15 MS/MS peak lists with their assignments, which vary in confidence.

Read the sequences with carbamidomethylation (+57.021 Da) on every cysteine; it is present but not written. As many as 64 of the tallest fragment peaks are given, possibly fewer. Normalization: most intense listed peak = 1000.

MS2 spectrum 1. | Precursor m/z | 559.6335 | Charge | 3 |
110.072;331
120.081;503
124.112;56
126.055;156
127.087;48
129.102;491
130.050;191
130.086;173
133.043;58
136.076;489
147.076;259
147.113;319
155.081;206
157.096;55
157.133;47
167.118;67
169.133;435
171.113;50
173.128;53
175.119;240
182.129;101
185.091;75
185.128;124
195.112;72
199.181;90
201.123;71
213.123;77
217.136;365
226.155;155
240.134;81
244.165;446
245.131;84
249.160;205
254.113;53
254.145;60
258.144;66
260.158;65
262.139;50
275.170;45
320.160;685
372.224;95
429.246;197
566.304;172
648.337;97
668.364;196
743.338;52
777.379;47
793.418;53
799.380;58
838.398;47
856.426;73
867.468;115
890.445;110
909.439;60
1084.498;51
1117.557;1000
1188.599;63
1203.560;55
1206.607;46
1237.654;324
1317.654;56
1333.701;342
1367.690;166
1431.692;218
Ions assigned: 110.07: imm(H), 129.10: y1-H2O+, 130.09: y1-NH3+, 147.11: y1+, 201.12: y2-NH3+, 217.14: a2+, 245.13: b2+, 258.14: y3-NH3+, 275.17: y3+, 372.22: y4+, 429.25: y5+, 566.30: y6+, 867.47: y9+, 1237.65: y13+
Suggested sequence: IMPPPSSVTVTHGPGAK picked at isotope +1, 0.99
Theoretical neutral mass: 1674.8763 Da
Precursor neutral mass: 1675.879 Da (M+1 peak)

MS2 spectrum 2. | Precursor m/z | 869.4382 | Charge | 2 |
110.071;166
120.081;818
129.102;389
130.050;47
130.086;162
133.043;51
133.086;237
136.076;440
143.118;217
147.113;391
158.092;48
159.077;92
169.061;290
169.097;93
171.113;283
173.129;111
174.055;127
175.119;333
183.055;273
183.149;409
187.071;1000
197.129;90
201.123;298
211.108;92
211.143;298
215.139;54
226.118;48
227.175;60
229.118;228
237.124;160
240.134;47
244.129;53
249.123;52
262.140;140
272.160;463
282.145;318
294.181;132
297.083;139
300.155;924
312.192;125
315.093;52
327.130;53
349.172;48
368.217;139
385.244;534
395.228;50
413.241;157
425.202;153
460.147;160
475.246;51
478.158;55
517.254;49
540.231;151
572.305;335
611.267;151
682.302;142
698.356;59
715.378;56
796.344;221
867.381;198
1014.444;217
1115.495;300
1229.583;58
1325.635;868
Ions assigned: 120.08: imm(F), 129.10: y1-H2O+, 130.09: y1-NH3+, 136.08: imm(Y), 143.12: internal-GL-CO, 147.11: y1+, 159.08: a2+, 169.06: b2-H2O+, 171.11: internal-GL, 183.15: internal-LP-CO, 187.07: b2+, 197.13: internal-LT-H2O, 211.14: internal-LP, 215.14: internal-LT, 227.18: internal-LL, 244.13: y2-H2O+, 249.12: internal-TF, 262.14: y2+, 272.16: a3+, 282.15: b3-H2O+, 294.18: internal-PLT-H2O, 300.16: b3+, 312.19: internal-PLT, 385.24: a4+, 395.23: b4-H2O+, 413.24: b4+, 425.20: y3+, 540.23: y4+, 611.27: y5+, 682.30: y6+, 796.34: y7+, 867.38: y8+, 1014.44: y9+, 1115.50: y10+, 1325.64: y12+
Suggested sequence: Q(+0.98)GLLPLTFANAADYDK, 0.99
Theoretical neutral mass: 1736.8621 Da
Mass error: -0.2 ppm
Precursor neutral mass: 1736.862 Da

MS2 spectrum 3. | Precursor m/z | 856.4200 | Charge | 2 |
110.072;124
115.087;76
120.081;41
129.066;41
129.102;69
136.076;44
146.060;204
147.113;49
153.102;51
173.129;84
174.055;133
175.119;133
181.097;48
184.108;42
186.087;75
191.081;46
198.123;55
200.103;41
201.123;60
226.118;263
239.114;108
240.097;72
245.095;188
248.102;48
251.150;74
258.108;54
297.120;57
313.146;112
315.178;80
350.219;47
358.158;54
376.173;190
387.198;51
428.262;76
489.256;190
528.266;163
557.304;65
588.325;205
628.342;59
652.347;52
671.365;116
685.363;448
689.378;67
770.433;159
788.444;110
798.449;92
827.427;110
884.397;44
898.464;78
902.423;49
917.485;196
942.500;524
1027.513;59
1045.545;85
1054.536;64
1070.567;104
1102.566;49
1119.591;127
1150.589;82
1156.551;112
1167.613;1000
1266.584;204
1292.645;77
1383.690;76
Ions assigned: 173.13: a2+, 175.12: y1+, 201.12: b2+, 387.20: y3+, 827.43: y7+, 898.46: y8+, 1027.51: y9+, 1156.55: y10+, 1383.69: y13+
Suggested sequence: SLQGGIEEAPITEPDR, 0.80; or other, 0.20
Precursor neutral mass: 1710.825 Da

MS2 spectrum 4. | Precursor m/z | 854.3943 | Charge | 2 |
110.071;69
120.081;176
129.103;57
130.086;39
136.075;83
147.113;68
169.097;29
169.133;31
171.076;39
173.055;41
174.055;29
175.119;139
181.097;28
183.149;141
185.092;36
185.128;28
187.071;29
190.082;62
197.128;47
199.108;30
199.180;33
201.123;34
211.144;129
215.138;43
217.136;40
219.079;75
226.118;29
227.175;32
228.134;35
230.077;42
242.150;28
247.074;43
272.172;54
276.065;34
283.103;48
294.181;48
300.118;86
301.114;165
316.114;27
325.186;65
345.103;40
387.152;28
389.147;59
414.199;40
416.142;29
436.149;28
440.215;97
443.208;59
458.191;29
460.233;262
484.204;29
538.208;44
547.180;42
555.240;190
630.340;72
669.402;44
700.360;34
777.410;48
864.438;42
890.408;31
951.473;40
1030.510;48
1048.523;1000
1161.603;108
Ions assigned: 120.08: imm(F), 173.06: internal-N(+0.98)G, 175.12: y1+, 183.15: internal-LP-CO, 185.09: internal-PS, 211.14: internal-LP, 219.08: a2+, 242.15: internal-QL, 247.07: b2+, 301.11: internal-N(+0.98)GQ, 414.20: internal-N(+0.98)GQL, 443.21: y4-NH3+, 460.23: y4+, 547.18: b5+, 630.34: y6+, 777.41: y7+, 864.44: y8+, 951.47: y9+, 1030.51: y10-H2O+, 1048.52: y10+, 1161.60: y11+
Suggested sequence: DMN(+0.98)GQLPSSFGLPMGR, 0.95
Theoretical neutral mass: 1706.7756 Da
Mass error: -0.9 ppm
Precursor neutral mass: 1706.774 Da

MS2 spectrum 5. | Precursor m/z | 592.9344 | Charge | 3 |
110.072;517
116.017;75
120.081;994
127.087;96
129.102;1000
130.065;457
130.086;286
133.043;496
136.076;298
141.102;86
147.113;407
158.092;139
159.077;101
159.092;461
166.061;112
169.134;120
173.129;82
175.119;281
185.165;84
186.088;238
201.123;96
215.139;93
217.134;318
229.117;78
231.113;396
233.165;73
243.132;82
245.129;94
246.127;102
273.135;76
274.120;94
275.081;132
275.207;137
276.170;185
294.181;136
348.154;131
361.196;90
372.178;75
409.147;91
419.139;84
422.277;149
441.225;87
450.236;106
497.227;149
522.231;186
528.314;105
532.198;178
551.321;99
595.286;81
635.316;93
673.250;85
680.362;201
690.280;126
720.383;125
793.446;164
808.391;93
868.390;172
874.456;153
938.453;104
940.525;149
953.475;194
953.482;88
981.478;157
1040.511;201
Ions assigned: 120.08: imm(F), 129.10: y1-H2O+, 130.09: y1-NH3+, 133.04: imm(C(cam)), 147.11: y1+, 159.09: imm(W), 275.21: y2+, 372.18: internal-LEE, 419.14: b3-NH3+, 422.28: y3+, 532.20: b4-H2O+, 551.32: y4+, 680.36: y5+, 793.45: y6+, 953.48: y7+, 1040.51: y8+
Suggested sequence: QFCNWSCLEEFKK picked at isotope +1, 0.99
Theoretical neutral mass: 1774.7807 Da
Precursor neutral mass: 1775.781 Da (M+1 peak)

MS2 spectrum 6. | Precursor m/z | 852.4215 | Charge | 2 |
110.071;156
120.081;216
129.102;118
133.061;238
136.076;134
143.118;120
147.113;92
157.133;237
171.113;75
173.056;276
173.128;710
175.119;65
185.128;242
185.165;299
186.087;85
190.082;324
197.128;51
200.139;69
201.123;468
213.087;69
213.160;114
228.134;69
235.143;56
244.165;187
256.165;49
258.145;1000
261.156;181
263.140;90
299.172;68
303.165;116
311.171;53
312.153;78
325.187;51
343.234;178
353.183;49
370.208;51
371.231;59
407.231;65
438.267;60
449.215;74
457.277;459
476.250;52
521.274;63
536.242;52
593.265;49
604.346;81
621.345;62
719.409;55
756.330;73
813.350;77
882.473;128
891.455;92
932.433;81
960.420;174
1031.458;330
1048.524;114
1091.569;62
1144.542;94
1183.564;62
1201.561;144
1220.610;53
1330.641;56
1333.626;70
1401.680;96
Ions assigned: 110.07: imm(H), 120.08: imm(F), 133.06: y1+, 136.08: imm(Y), 143.12: internal-IG-CO, 157.13: internal-AI-CO, 171.11: internal-IG, 173.06: y2-NH3+, 173.13: a2+, 185.13: internal-AI, 190.08: y2+, 201.12: b2+, 213.09: internal-PD, 258.15: b3+, 303.17: y3+, 312.15: internal-PDV, 343.23: a4+, 371.23: b4+, 449.22: internal-PDVH, 521.27: y5+, 536.24: internal-PDVHS, 593.27: internal-PDVHSG, 1183.56: b12+, 1330.64: b13+, 1333.63: y13+, 1401.68: b14+
Suggested sequence: SIGLPDVHSGYGFAIGN, 0.99
Theoretical neutral mass: 1702.8315 Da
Mass error: -1.8 ppm
Precursor neutral mass: 1702.828 Da

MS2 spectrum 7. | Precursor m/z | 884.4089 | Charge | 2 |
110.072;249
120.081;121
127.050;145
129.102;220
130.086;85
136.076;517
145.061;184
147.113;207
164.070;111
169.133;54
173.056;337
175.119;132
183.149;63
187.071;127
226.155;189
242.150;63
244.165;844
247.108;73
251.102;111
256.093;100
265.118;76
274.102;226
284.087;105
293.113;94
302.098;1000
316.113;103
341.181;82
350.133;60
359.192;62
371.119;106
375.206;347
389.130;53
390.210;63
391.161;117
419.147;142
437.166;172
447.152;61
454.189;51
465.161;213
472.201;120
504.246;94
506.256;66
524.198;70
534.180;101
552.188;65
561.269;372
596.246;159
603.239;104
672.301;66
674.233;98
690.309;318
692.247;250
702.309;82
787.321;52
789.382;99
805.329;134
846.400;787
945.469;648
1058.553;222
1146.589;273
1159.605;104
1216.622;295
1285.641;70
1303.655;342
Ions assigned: 129.10: y1-H2O+, 130.09: y1-NH3+, 136.08: imm(Y), 145.06: a2+, 147.11: y1+, 173.06: b2+, 187.07: internal-GE, 226.16: y2-H2O+, 244.17: y2+, 251.10: internal-YS, 265.12: internal-EY-CO, 274.10: a3+, 284.09: b3-H2O+, 293.11: internal-EY, 302.10: b3+, 316.11: internal-EGE, 350.13: internal-GEY, 359.19: internal-SGTI, 375.21: y3+, 437.17: a4+, 447.15: b4-H2O+, 465.16: b4+, 504.25: y4+, 524.20: a5+, 534.18: b5-H2O+, 552.19: b5+, 561.27: y5+, 672.30: y6-H2O+, 690.31: y6+, 692.25: b7-H2O+, 789.38: y7+, 805.33: b8-H2O+, 846.40: y8+, 945.47: y9+, 1058.55: y10+, 1159.61: y11+, 1216.62: y12+, 1285.64: y13-H2O+, 1303.66: y13+
Suggested sequence: N(+0.98)GEYSGTIVGVEGEMPK, 0.99
Theoretical neutral mass: 1766.8033 Da
Mass error: -0.0 ppm
Precursor neutral mass: 1766.803 Da

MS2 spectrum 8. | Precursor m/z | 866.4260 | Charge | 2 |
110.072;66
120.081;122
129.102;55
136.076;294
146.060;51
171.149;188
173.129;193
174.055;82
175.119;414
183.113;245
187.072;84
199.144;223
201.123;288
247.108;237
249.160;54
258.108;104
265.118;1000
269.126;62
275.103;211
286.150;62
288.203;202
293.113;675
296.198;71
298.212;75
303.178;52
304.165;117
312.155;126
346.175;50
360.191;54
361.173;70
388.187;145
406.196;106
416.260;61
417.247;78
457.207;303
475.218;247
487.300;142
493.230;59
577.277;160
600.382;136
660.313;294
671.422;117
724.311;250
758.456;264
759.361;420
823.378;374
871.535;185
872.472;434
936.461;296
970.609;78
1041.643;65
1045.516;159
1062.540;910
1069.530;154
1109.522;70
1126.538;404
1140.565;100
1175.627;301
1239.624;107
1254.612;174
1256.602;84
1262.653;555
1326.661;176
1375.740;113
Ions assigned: 136.08: imm(Y), 173.13: internal-LS-CO, 175.12: y1+, 183.11: internal-LS-H2O, 201.12: internal-LS, 265.12: a2+, 275.10: b2-H2O+, 288.20: y2+, 293.11: b2+, 304.17: internal-LW(+3.99), 388.19: b3-H2O+, 406.20: b3+, 417.25: y3+, 475.22: b4-H2O+, 493.23: b4+, 577.28: y4+, 660.31: y5-CH4SO+, 724.31: y5+, 823.38: y6+, 872.47: y7-CH4SO+, 936.46: y7+, 1062.54: y8-CH4SO+, 1109.52: y8-NH3+, 1126.54: y8+, 1175.63: y9-CH4SO+, 1239.62: y9+, 1262.65: y10-CH4SO+, 1326.66: y10+, 1375.74: y11-CH4SO+
Suggested sequence: EYLSLW(+3.99)LVM(+15.99)CEIR, 0.90
Theoretical neutral mass: 1730.8372 Da
Mass error: +0.2 ppm
Precursor neutral mass: 1730.837 Da

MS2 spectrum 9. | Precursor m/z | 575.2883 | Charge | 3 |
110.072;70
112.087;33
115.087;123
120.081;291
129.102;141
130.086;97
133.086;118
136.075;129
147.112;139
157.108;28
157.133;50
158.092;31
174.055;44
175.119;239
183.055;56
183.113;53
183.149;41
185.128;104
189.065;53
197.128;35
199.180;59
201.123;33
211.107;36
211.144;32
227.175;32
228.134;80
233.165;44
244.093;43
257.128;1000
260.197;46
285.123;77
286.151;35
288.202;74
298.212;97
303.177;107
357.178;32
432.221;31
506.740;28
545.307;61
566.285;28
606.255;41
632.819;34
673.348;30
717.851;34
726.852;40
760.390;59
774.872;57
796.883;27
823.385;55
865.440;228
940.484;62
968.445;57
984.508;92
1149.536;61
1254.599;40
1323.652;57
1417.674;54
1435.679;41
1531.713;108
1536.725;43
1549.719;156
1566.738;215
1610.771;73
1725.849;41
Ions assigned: 112.09: imm(R-NH3), 157.11: y1-H2O+, 158.09: y1-NH3+, 175.12: y1+, 211.11: b2-NH3+, 228.13: b2+, 286.15: y2-NH3+, 303.18: y2+, 357.18: b3+, 432.22: y3+, 545.31: y4+, 760.39: y6+, 796.88: y13-H2O++, 1254.60: y10+, 1531.71: b13-H2O+, 1549.72: b13+, 1610.77: y13+
Suggested sequence: INELLETISQLEQR and a calcium ion in place of two protons (+37.947 Da), position not fixed by the fragments, 0.90
Precursor neutral mass: 1722.843 Da

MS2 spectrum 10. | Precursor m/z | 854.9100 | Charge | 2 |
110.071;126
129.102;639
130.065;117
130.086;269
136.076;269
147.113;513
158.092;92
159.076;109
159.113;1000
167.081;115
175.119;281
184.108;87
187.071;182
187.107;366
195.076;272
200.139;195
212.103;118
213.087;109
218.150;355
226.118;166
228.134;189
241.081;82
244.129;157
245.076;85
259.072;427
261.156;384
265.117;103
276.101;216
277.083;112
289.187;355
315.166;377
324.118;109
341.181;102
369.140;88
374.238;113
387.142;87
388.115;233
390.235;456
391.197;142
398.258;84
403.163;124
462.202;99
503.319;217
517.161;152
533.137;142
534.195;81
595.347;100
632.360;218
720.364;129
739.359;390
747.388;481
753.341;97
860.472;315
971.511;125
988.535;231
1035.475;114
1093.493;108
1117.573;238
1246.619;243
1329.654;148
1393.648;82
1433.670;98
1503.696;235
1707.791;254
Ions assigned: 129.10: y1-H2O+, 130.09: y1-NH3+, 147.11: y1+, 159.11: a2+, 187.11: b2+, 200.14: y2-H2O+, 218.15: y2+, 226.12: internal-TAA-H2O, 228.13: internal-VQ, 244.13: internal-TAA, 245.08: internal-DE, 259.07: internal-M(+15.99)E-H2O, 276.10: internal-QM(+15.99), 277.08: internal-M(+15.99)E, 289.19: y3+, 315.17: b3+, 390.24: y4+, 462.20: b4+, 503.32: y5+, 632.36: y6+, 747.39: y7+, 860.47: y8+, 971.51: y9-NH3+, 988.54: y9+, 1117.57: y10+, 1246.62: y11+, 1329.65: y12-CH4SO+, 1393.65: y12+, 1503.70: y13-H2O+
Suggested sequence: SVQM(+15.99)EEQIDELTAAK picked at isotope +1, 0.99
Theoretical neutral mass: 1706.8033 Da
Precursor neutral mass: 1707.805 Da (M+1 peak)

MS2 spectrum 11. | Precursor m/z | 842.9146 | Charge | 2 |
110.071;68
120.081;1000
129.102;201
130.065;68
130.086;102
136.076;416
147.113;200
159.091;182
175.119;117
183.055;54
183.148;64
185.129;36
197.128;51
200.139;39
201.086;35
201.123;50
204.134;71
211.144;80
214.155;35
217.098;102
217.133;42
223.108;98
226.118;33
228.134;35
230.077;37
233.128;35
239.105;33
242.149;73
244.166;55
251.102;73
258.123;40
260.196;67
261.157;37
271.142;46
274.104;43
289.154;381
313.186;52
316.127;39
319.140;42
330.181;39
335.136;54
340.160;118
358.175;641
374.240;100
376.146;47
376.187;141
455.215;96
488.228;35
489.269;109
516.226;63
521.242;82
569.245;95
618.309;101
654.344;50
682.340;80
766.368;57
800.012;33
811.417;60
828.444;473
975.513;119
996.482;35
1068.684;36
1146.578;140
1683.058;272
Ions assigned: 120.08: imm(F), 129.10: y1-H2O+, 130.09: y1-NH3+, 136.08: imm(Y), 147.11: y1+, 183.15: internal-PL-CO, 200.14: internal-NL-CO, 211.14: internal-PL, 223.11: internal-SY-CO, 228.13: internal-NL, 230.08: internal-DN, 251.10: internal-SY, 260.20: y2+, 261.16: a2+, 271.14: b2-H2O+, 289.15: b2+, 319.14: internal-GNF, 335.14: internal-YGN, 358.18: b3-H2O+, 374.24: y3+, 376.19: b3+, 455.22: internal-PLED, 489.27: y4+, 521.24: b4-H2O+, 618.31: y5+, 682.34: internal-PLEDNL, 811.42: y7-NH3+, 828.44: y7+, 975.51: y8+, 1146.58: y10+
Suggested sequence: (+27.99)-IFSYGNFPLEDNLK, 0.90
Theoretical neutral mass: 1683.8144 Da
Mass error: +0.1 ppm
Precursor neutral mass: 1683.815 Da

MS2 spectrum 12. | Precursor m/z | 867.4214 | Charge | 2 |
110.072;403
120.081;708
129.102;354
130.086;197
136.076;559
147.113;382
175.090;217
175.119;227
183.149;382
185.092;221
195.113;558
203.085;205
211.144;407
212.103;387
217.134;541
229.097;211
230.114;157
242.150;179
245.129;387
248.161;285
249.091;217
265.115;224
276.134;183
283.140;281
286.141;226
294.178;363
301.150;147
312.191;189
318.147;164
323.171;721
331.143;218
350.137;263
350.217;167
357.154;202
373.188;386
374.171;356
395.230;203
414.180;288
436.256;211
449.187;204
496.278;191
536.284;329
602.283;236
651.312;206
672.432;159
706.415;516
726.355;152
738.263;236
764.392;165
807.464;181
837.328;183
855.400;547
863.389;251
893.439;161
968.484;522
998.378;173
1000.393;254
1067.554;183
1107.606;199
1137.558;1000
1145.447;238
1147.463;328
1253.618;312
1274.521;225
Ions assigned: 110.07: imm(H), 120.08: imm(F), 286.14: internal-VEG, 318.15: internal-GLM(+15.99), 350.14: y3-H2O+, 350.22: b3+, 726.36: b6+, 855.40: b7+, 968.48: b8+, 1067.55: b9+, 1137.56: y10-H2O+, 1253.62: b11+
Suggested sequence: VIHDNFEIVEGLM(+15.99)TT, 0.65; or other, 0.35
Precursor neutral mass: 1732.828 Da

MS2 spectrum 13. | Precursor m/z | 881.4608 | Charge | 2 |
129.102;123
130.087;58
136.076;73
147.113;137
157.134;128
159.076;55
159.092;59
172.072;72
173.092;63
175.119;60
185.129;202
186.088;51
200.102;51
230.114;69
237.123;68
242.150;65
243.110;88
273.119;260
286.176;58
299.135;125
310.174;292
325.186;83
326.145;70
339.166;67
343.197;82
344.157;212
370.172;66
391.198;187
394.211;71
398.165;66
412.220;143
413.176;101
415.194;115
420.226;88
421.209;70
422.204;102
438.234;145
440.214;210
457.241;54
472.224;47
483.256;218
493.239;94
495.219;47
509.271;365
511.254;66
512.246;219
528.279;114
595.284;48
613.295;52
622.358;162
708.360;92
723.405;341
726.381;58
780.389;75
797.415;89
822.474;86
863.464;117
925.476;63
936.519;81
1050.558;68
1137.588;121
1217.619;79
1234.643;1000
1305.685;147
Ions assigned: 129.10: y1-H2O+, 130.09: y1-NH3+, 136.08: imm(Y), 147.11: y1+, 157.13: a2+, 159.08: internal-TG, 172.07: internal-GN, 173.09: internal-AT, 185.13: b2+, 186.09: internal-NA, 200.10: internal-AQ, 230.11: internal-ATG, 243.11: internal-GNA, 273.12: internal-TGN, 286.18: b3+, 299.14: internal-PSN, 310.17: y2+, 325.19: b4-H2O+, 343.20: b4+, 344.16: internal-ATGN, 370.17: internal-NAPS, 413.18: internal-PSNN, 415.19: internal-SNNV, 420.23: y3-H2O+, 421.21: y3-NH3+, 438.23: y3+, 440.21: b5-NH3+, 457.24: b5+, 509.27: y4+, 511.25: b6-NH3+, 512.25: internal-PSNNV, 528.28: b6+, 613.30: internal-PSNNVT, 622.36: y5+, 723.41: y6+, 780.39: y15-H2O++, 822.47: y7+, 936.52: y8+, 1050.56: y9+, 1137.59: y10+, 1217.62: y11-NH3+, 1234.64: y11+, 1305.69: y12+
Suggested sequence: LATGNAPSNNVTLAQYK, 0.99
Theoretical neutral mass: 1760.9057 Da
Mass error: +0.8 ppm
Precursor neutral mass: 1760.907 Da

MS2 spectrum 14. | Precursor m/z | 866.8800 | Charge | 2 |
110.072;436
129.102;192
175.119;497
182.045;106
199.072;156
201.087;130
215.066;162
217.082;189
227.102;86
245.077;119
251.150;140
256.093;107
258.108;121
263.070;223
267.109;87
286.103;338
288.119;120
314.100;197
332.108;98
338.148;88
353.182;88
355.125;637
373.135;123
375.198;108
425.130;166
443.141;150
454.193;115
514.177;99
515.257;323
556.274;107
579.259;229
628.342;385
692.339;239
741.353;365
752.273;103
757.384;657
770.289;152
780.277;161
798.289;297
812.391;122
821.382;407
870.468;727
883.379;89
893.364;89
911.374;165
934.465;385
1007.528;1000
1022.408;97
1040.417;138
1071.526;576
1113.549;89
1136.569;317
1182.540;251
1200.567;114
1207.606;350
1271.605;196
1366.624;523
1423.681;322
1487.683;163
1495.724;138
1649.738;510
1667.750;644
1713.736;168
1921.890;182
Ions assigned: 110.07: imm(H), 175.12: y1+, 217.08: a2+, 245.08: b2+, 288.12: internal-SEA, 314.10: b3-H2O+, 332.11: b3+, 338.15: internal-AEH, 375.20: y3+, 443.14: b4-H2O+, 514.18: b5-H2O+, 515.26: y5-CH4SO+, 579.26: y5+, 628.34: y6-CH4SO+, 692.34: y6+, 757.38: y7-CH4SO+, 780.28: b7-H2O+, 798.29: b7+, 821.38: y7+, 870.47: y8-CH4SO+, 883.38: a8+, 893.36: b8-H2O+, 911.37: b8+, 934.47: y8+, 1007.53: y9-CH4SO+, 1022.41: b9-H2O+, 1040.42: b9+, 1071.53: y9+, 1136.57: y10-CH4SO+, 1200.57: y10+, 1207.61: y11-CH4SO+, 1271.61: y11+, 1423.68: y13-CH4SO+, 1487.68: y13+
Suggested sequence: EDSEAEHLELGM(+15.99)AER picked at isotope +1, 0.99
Theoretical neutral mass: 1730.7417 Da
Precursor neutral mass: 1731.745 Da (M+1 peak)

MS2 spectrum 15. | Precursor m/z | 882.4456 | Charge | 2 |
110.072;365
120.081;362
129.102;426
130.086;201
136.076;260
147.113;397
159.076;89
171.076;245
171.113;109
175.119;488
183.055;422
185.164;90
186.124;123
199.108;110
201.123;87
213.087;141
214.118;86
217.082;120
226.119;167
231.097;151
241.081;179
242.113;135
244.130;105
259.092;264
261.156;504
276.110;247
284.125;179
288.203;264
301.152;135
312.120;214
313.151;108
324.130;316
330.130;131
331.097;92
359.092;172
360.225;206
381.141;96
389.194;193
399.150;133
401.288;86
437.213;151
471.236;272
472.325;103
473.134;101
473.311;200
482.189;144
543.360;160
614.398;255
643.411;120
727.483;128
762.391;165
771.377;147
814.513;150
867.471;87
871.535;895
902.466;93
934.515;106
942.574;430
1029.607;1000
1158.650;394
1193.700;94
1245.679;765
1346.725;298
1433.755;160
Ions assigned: 159.08: internal-AS, 175.12: y1+, 201.12: internal-SL, 214.12: internal-AAA, 217.08: internal-SE, 231.10: a2+, 241.08: b2-H2O+, 259.09: b2+, 288.20: y2+, 312.12: b3-H2O+, 330.13: b3+, 399.15: b4-H2O+, 401.29: y3+, 472.33: y4+, 543.36: y5+, 614.40: y6+, 727.48: y7+, 814.51: y8+, 871.54: y9+, 942.57: y10+, 1029.61: y11+, 1158.65: y12+, 1245.68: y13+, 1346.73: y14+, 1433.76: y15+
Suggested sequence: EEASTSESAGSLAAAIIR picked at isotope +1, 0.99
Theoretical neutral mass: 1761.8745 Da
Precursor neutral mass: 1762.877 Da (M+1 peak)

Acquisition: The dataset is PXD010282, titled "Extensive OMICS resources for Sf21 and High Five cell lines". Species listed for the study: Spodoptera frugiperda and Trichoplusia ni. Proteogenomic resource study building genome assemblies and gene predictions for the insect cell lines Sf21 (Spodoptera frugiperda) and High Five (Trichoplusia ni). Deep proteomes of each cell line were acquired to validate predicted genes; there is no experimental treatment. The digesting enzyme was trypsin. These are deconvoluted peaks, so an ion of higher charge, the precursor included, can appear at its 1+ m/z.